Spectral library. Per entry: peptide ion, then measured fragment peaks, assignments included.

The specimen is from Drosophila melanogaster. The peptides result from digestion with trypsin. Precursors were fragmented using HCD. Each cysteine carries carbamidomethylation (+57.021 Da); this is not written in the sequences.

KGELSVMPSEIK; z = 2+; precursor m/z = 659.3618
101.108(67) a1
102.056(68) imm. E
110.072(224)
120.082(185)
129.103(999) y1-H2O
130.087(317) y1-NH3
136.076(376)
142.619(60)
147.114(570) y1
169.097(56) b2-NH3
175.120(134)
178.054(88)
181.376(54)
183.150(117)
186.125(114) b2
199.108(60)
201.125(125) internal LS
207.114(141)
209.094(63)
209.520(69)
209.527(95)
209.535(694)
209.548(960)
210.026(222)
221.130(122)
235.109(154)
243.135(66) internal EL
249.124(93)
260.198(377) y2
296.126(99) internal PSE-H2O
298.141(74) b3-NH3
303.383(60)
303.404(436)
314.136(165) internal PSE
315.168(75) b3
383.228(64)
400.258(112) a4
407.051(55)
427.221(79) internal PSEI
428.251(72) b4
515.287(67) b5
515.332(88)
573.328(549) y5
588.312(69)
614.354(161) b6
704.369(197) y6
721.274(65)
727.385(114) b7-H2O
743.349(62)
745.396(352) b7
792.401(58)
793.410(187)
803.434(111) y7
863.441(170)
864.442(208)
890.470(379) y8
929.477(84) b9
935.484(98)
1003.553(196) y9
1041.516(62)
1058.527(521) b10
1132.593(131) y10
1171.604(162) b11
1189.625(345) y11
Match confidence: secure, 99%

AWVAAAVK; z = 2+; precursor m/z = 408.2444
129.103(130) y1-H2O
130.066(83)
130.087(93) y1-NH3
132.081(390)
136.076(25)
143.082(42) internal AA
143.118(67) internal VA-CO
147.113(216) y1
158.085(43)
159.092(122) imm. W
169.076(30)
169.097(24)
170.061(82)
171.114(85) internal VA
183.150(16)
185.108(38)
185.166(66)
187.087(890)
197.129(30)
199.108(20)
211.145(19)
212.119(14)
213.103(47)
213.160(41)
214.119(160) internal AAA
225.161(15)
227.104(53)
228.135(38)
228.171(35) y2-H2O
230.130(642) a2
240.113(14) b2-H2O
240.135(18)
241.135(31)
242.151(238) internal VAA
246.182(229) y2
258.109(18)
258.125(658) b2
258.146(15)
258.158(59)
268.166(26)
270.182(14)
276.156(17)
285.193(180)
286.156(17) internal WV
303.404(70)
313.188(485) internal VAAA
317.219(135) y3
341.219(70)
355.197(17)
357.193(29) b3
364.212(39) y7-NH3++
367.235(34)
373.209(318)
384.261(68)
388.257(184) y4
412.257(94)
459.294(430) y5
486.294(105)
499.267(16) b5
558.363(999) y6
585.364(96)
587.368(54)
674.393(21)
744.445(58) y7
Match confidence: secure, 99%

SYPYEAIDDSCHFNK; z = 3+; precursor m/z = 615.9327
110.072(81) imm. H
120.081(47) imm. F
129.103(232) y1-H2O
130.087(71) y1-NH3
133.044(39) imm. C(cam)
136.076(339) imm. Y
147.113(117) y1
157.134(41)
159.113(33)
165.103(61)
173.129(70)
178.087(103)
183.114(65)
201.088(52) internal EA
201.124(58)
207.114(44)
223.109(999) a2
227.104(41)
233.129(479) internal YP-CO
242.187(49)
244.166(64)
251.103(83) b2
261.124(271) internal YP
261.157(86) y2
265.119(79) internal YE-CO
274.188(57)
293.114(101) internal YE
303.407(57)
325.188(38)
340.188(33)
341.190(36)
364.151(101) internal YEA
388.294(33)
389.297(35)
390.167(189) internal PYE
408.225(87) y3
417.177(49)
461.205(188) internal PYEA
469.287(35)
545.285(65) y4
547.311(34)
547.797(65)
574.289(37) internal PYEAI
603.765(41) y10++
618.348(44)
668.286(41) y11++
705.319(43) y5
727.857(33)
749.820(36) y12++
755.410(32)
792.349(100) y6
793.365(62)
798.345(46) y13++
816.480(34)
845.428(33)
907.375(100) y7
996.431(40)
1022.405(248) y8
1094.590(35)
1135.488(106) y9
1189.482(32)
1206.524(135) y10
1317.559(33) y11-H2O
1335.565(96) y11
Match confidence: secure, 99%

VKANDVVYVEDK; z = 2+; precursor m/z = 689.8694
102.056(59) imm. E
110.072(118)
120.082(140)
129.103(999) y1-H2O
130.087(101) y1-NH3
136.076(125) imm. Y
147.077(47)
147.113(175) y1
159.092(81)
166.062(65)
175.120(86)
200.140(64)
201.124(43)
210.026(83)
210.748(55)
210.762(350)
210.773(58)
210.782(95)
210.791(86)
210.799(53)
223.156(72)
228.135(72)
228.171(144) b2
231.114(217)
234.124(71)
235.109(183)
242.151(73)
243.135(40)
244.130(47) y2-H2O
251.151(176)
262.141(247) y2
263.104(113)
263.141(41)
290.150(38)
303.395(125)
318.146(64)
373.173(68) y3-H2O
391.184(60) y3
395.204(52)
406.228(45)
448.220(173)
459.139(42)
490.253(83) y4
499.253(40)
528.281(37) b5
543.287(54)
561.303(42)
584.274(152)
622.296(44)
631.304(69)
637.299(45)
640.836(47)
646.309(146)
653.316(141) y5
672.335(108)
723.417(39)
736.327(81)
752.383(104) y6
851.452(63) y7
909.417(45)
1045.407(45)
1080.525(124) y9
1116.440(46)
1151.562(308) y10
Match confidence: secure, 99%